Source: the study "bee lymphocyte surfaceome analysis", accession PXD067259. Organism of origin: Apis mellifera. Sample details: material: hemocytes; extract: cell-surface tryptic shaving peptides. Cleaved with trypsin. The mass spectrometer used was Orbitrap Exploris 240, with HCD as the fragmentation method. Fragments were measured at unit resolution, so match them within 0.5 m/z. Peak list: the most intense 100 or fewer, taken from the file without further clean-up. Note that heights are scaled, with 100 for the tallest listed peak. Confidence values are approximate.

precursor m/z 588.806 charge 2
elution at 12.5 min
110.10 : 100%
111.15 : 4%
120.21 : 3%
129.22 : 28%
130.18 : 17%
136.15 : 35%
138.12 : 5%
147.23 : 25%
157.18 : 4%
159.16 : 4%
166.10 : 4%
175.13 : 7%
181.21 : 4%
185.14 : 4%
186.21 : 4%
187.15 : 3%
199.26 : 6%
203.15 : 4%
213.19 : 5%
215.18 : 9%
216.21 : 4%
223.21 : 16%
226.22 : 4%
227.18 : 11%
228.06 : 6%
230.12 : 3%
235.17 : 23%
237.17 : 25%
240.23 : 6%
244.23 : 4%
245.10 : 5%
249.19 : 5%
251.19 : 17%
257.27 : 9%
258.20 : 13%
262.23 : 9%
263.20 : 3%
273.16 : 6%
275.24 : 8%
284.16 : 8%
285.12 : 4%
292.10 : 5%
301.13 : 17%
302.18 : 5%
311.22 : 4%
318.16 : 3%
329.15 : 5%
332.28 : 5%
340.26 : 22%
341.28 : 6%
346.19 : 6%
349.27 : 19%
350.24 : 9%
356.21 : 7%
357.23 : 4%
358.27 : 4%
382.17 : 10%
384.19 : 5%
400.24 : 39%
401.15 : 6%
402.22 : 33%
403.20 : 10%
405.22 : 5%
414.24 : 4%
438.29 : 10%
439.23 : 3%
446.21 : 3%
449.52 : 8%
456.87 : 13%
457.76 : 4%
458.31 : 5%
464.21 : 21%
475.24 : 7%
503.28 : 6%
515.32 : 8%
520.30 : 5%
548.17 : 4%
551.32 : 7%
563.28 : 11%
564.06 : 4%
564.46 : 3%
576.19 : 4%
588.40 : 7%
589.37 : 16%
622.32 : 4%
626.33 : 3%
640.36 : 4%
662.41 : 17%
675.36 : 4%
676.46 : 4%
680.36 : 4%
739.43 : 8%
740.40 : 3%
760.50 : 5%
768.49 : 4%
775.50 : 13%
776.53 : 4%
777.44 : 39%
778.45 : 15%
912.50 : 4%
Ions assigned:
- y1 +K, 147.23
- y2 +Q, 275.24
- y3 +Y, 438.29
- y4 +L, 551.32
- y5 +E, 680.36
- y6 +P, 777.44
- b3 +VYH, 400.24
- b5 +PE, 626.33
- b6 +L, 739.43
- y1-H2O, 129.22
- y2-H2O, 257.27
- y2-NH3, 258.20
- y5-H2O, 662.41
- b2-H2O, 245.10
- b3-H2O, 382.17
- a2, 235.17
- immonium H, 110.10
- immonium Y, 136.15
- b3 isotope, 401.15
- y3 isotope, 439.23
- b6 isotope, 740.40
- y6 isotope, 778.45
Sequences that fit:
* VYHPELYQK (99%)
Modifications: none | Molecular formula: C56H81N13O15 | Calculated mass: 1175.5975 Da | Explained intensity: 42% | Bond coverage: 6 of 8 | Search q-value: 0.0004 | From protein: Hexamerin 70b (Hex70b, Q6J4Q1) | Protein positions: 50-58 | Measured neutral mass: 1175.597 Da | Termini: one end was not made by the enzyme | Order taken from the database: V1-H3